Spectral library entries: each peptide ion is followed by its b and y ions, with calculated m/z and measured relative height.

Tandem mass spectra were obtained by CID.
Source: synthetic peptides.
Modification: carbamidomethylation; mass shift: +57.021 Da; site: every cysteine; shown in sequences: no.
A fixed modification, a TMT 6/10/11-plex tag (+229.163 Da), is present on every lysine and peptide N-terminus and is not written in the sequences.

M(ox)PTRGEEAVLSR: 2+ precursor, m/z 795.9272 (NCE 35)
262.151	3	y2
375.235	6	y3
377.206	6	b1
474.258	3	b2
508.778	9	y9(2+)
545.341	100	y5
575.306	6	b3
607.828	33	y11(2+)
665.355	12	b10(2+)
674.383	55	y6
708.871	18	b11(2+)
731.407	52	b4
788.429	3	b5
860.447	30	y8
917.471	33	b6
1046.514	52	b7
1117.596	3	y10
1214.649	9	y11
1216.619	6	b9
1329.703	9	b10
1416.735	18	b11

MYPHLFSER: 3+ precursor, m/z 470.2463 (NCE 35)
175.119	6	y1
304.162	1	y2
326.177	1	y5(2+)
361.211	4	b1
379.696	100	b4(2+)
391.194	14	y3
394.706	4	y6(2+)
436.239	30	b5(2+)
443.233	6	y7(2+)
509.773	7	b6(2+)
524.274	43	b2
524.764	12	y8(2+)
538.262	78	y4
553.289	3	b7(2+)
617.810	7	b8(2+)
621.327	18	b3
651.346	68	y5
758.386	9	b4
788.405	5	y6

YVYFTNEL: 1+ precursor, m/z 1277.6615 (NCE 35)
393.234	8	b1
476.235	1	y4
492.302	19	b2
655.365	29	b3
802.434	31	b4
885.435	4	y7
903.481	42	b5
1017.524	38	b6
1146.567	100	b7

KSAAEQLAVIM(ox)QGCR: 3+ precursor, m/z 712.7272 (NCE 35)
373.252	5	b3(2+)
392.171	5	y3
408.771	7	b4(2+)
473.292	21	b5(2+)
520.230	10	y4
537.321	62	b6(2+)
587.428	5	b1
593.863	43	b7(2+)
629.382	100	b8(2+)
667.265	14	y5
678.916	69	b9(2+)
696.342	7	y12(2+)
735.458	17	b10(2+)
745.497	2	b3
780.349	19	y6
808.976	5	b11(2+)
816.534	7	b4
873.005	7	b12(2+)
879.418	17	y7
901.516	5	b13(2+)
945.577	7	b5
950.455	21	y8
981.531	10	b14(2+)
1063.539	5	y9
1073.635	2	b6
1191.597	2	y10

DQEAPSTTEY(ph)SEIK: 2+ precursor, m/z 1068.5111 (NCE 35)
345.197	25	b1
376.276	26	y1
473.256	21	b2
489.360	19	y2
602.298	83	b3
618.402	5	y3
673.335	100	b4
705.434	11	y4
732.347	1	y10(2+)
770.388	6	b5
857.420	11	b6
896.416	1	y13(2+)
948.464	16	y5
958.468	10	b7
1059.516	6	b8
1077.507	2	y6
1178.554	15	y7
1188.558	13	b9
1279.602	11	y8
1366.634	21	y9
1431.588	4	b10
1463.687	86	y10
1518.620	2	b11
1534.724	25	y11
1647.662	10	b12
1663.766	3	y12
1760.747	17	b13
1791.825	2	y13

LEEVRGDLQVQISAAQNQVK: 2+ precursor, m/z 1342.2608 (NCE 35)
376.276	4	y1
472.297	4	b2
475.344	10	y2
601.339	11	b3
603.403	9	y3
700.408	7	b4
717.446	16	y4
805.459	3	b12(2+)
828.486	8	y13(2+)
845.504	8	y5
848.975	2	b13(2+)
856.509	16	b5
913.530	2	b6
914.510	4	y15(2+)
916.541	16	y6
920.012	2	b15(2+)
987.578	21	y7
992.560	8	y16(2+)
1028.557	100	b7
1041.063	9	b17(2+)
1042.095	49	y17(2+)
1074.610	40	y8
1105.092	19	b18(2+)
1106.616	22	y18(2+)
1141.641	20	b8
1154.627	3	b19(2+)
1171.137	4	y19(2+)
1187.695	22	y9
1269.700	22	b9
1315.753	41	y10
1368.768	14	b10
1414.822	12	y11
1496.827	18	b11
1542.880	9	y12
1609.911	28	b12
1655.964	54	y13
1696.943	6	b13
1767.980	9	b14
1770.991	3	y14
1828.013	6	y15
1839.017	9	b15
1967.076	7	b16
1984.114	4	y16

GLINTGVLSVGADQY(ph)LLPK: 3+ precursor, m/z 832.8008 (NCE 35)
376.276	12	y1
400.276	1	b2
473.328	100	y2
513.360	3	b3
535.796	2	y6(2+)
586.413	10	y3
593.310	3	y7(2+)
627.403	3	b4
628.828	2	y8(2+)
657.339	3	y9(2+)
699.497	12	y4
706.873	3	y10(2+)
728.450	7	b5
750.389	5	y11(2+)
785.472	6	b6
806.931	12	y12(2+)
884.540	9	b7
935.500	1	y15(2+)
942.526	5	y5
997.624	15	b8
1049.063	1	y17(2+)
1070.585	1	y6
1084.656	5	b9
1105.605	1	y18(2+)
1183.725	16	b10
1185.612	4	y7
1240.746	1	b11
1311.783	3	b12
1313.670	2	y9
1426.810	1	b13